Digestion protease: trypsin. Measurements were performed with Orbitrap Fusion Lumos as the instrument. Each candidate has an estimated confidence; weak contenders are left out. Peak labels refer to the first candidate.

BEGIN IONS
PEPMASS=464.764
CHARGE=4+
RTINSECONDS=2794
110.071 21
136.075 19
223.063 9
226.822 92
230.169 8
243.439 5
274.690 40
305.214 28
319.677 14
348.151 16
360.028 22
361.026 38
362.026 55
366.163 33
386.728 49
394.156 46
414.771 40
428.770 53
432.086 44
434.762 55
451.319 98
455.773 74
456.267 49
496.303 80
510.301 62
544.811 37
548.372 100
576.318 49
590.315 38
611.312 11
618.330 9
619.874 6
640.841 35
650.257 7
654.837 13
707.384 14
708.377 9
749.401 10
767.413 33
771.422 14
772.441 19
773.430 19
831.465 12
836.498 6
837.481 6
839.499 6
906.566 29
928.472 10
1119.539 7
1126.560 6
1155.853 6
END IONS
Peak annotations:
451.319  y1 +K[TMTpro]
548.372  y2 +P
274.690  y2 2+
428.770  b6 2+
510.301  b7 2+ +Y
590.315  b8 2+ +C[Carbamidomethyl]
654.837  b9 2+ +E
839.499  b6-NH3
136.075  imm(Y)
305.214  whole tag
Candidate: [TMTpro]-GIRPGAYC[Carbamidomethyl]EPK[TMTpro]
P(correct): 99%
Next best: none
Mods: a TMTpro tag on the N-terminus, carbamidomethylation on C8 and a TMTpro tag on K11
Monoisotopic mass: 1855.0271 Da
Intensity explained: 29%
Backbone bonds with an ion: 5 of 10
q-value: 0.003